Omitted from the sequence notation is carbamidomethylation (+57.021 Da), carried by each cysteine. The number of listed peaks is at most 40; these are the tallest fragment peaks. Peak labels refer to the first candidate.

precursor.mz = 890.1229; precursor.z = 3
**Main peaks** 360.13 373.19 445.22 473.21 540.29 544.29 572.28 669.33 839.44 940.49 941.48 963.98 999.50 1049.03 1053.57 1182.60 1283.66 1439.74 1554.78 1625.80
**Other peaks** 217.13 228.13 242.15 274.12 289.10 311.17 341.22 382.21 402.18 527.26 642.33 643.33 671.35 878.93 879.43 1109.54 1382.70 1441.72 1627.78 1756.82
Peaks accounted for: 228.13 is internal VAG | 242.15 is internal AGL | 274.12 is internal CL | 289.10 is internal GAC | 341.22 is internal VAGL | 360.13 is b4 | 373.19 is internal CLV | 402.18 is internal GACL | 445.22 is a5 | 473.21 is b5 | 540.29 is y4 | 544.29 is a6 | 572.28 is b6 | 642.33 is y11 2+ | 669.33 is y5 | 671.35 is b7 | 839.44 is y7 | 878.93 is y16 2+ | 879.43 is y16 2+ iso1 | 940.49 is y8 | 963.98 is y18 2+ | 999.50 is y19 2+ | 1049.03 is y20 2+ | 1053.57 is y9 | 1182.60 is y10 | 1283.66 is y11 | 1382.70 is y12 | 1439.74 is y13 | 1554.78 is y14 | 1625.80 is y15
Candidate: AGACLVVAGLMADGVTEITGLEHLDR - 0.98
PTMs: only the fixed ones
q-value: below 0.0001
Protein: UDP-N-acetylglucosamine 1-carboxyvinyltransferase (murA, A0ABM5M284)
Taxon: Bacillus atrophaeus
Measured neutral mass: 2667.347 Da

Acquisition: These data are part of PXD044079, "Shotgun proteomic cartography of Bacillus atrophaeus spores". Biological source: Bacillus atrophaeus ATCC 9372. Digestion was done with trypsin. The experiment used Q Exactive HF as its mass spectrometer.